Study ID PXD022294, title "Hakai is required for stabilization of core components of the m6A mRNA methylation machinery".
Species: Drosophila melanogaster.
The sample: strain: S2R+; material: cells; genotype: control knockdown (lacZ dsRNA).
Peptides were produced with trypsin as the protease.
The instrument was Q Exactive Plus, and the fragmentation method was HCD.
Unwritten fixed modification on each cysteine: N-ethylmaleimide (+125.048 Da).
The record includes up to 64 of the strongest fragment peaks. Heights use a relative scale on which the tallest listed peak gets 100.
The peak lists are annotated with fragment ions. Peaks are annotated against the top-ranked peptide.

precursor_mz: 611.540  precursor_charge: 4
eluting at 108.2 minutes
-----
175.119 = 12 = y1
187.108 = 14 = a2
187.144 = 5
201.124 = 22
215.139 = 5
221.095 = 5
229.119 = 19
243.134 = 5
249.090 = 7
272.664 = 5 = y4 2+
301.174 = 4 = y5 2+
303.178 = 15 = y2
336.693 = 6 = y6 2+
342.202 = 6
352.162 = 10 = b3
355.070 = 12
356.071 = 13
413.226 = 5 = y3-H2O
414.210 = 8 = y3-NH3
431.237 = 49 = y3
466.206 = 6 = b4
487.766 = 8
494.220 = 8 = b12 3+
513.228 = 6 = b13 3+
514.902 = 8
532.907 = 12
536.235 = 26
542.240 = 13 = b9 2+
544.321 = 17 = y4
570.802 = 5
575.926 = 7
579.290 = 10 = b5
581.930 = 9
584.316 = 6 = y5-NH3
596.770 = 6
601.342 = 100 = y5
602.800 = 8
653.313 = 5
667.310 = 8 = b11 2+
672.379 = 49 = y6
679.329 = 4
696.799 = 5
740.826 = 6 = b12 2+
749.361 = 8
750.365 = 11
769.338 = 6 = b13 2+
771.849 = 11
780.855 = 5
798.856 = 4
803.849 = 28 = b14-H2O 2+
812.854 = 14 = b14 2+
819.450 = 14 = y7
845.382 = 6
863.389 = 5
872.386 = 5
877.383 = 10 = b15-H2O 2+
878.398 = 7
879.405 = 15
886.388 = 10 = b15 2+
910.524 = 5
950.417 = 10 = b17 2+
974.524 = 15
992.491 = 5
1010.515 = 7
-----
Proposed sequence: DVHNLYGHM(ox)HLM(ox)GSFAGLQQR
Reliability: very high
Close rivals: nothing close
Mods: oxidation on M9 and oxidation on M12
Formula: C105H159N33O31S2
Bond coverage: 14 of 20
Measured neutral mass: 2442.131 Da
Residues the ladder does not order: D1-H3, Y6-M9, H10-L11